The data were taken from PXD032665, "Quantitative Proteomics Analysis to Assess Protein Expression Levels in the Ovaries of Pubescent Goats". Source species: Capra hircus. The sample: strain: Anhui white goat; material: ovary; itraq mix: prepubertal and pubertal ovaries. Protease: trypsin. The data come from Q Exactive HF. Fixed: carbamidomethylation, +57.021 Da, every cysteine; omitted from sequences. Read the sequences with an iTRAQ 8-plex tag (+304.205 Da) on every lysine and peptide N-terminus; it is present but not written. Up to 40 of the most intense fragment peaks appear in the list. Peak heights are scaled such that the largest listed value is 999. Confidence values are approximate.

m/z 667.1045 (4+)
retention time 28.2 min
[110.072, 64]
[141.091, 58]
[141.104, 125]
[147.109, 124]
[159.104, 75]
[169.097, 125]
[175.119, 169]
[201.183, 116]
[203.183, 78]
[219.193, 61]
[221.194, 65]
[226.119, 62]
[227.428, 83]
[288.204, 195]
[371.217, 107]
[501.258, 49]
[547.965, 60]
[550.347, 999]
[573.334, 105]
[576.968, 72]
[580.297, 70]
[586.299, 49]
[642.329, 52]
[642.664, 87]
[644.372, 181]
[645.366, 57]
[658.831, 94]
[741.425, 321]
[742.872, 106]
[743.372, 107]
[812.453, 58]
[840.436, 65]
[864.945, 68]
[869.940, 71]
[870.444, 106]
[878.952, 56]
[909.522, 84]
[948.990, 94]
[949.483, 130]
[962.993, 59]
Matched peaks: 175.119 is y1+; 226.119 is internal-PAG; 288.204 is y2+; 371.217 is y7++; 501.258 is b11+++; 573.334 is y5+; 586.299 is b14+++; 642.329 is b16+++; 642.664 is b16+++ iso1; 644.372 is y6+; 658.831 is b9-NH3++; 741.425 is y7+; 742.872 is b11-NH3++; 743.372 is b11-NH3++ iso1; 812.453 is y8+; 869.940 is b14-H2O++; 870.444 is b14-NH3++; 878.952 is b14++; 909.522 is y9+; 962.993 is b16++
Possible sequences:
1) GQGREESREPAPASPAPAGVEIR	0.90
Elemental formula: C105[13C]7H185N36[15N]O38
Monoisotopic mass: 2664.3886 Da
Explained intensity: 45%